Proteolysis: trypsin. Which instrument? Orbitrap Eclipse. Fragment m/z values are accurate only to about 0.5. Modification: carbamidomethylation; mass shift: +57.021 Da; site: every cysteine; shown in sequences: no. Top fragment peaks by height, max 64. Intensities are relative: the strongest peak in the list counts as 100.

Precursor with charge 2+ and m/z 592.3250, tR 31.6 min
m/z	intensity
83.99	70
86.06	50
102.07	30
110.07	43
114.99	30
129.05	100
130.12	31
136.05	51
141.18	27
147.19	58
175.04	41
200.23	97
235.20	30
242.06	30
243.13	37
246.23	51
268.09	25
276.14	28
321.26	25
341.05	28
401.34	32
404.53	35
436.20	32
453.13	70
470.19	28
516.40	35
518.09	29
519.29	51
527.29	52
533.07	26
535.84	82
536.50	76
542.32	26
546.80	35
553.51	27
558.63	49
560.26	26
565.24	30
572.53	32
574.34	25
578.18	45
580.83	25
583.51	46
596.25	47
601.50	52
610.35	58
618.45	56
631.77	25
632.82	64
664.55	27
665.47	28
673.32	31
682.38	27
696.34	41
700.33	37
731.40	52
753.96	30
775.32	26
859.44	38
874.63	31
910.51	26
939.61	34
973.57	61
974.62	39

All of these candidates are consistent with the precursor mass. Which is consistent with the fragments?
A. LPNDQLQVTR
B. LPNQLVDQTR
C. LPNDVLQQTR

Best fit: B
Per candidate, the matched b and y ions number 5 for A, 11 for B and 6 for C.

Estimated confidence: 99%
Fragment assignments: [(175.04, "y1"), (276.14, "y2"), (436.20, "b4-NH3"), (453.13, "b4"), (519.29, "y4"), (535.84, "y9 2+"), (583.51, "precursor-H2O 2+"), (618.45, "y5"), (665.47, "b6"), (731.40, "y6"), (859.44, "y7"), (973.57, "y8"), (974.62, "y8 iso1")]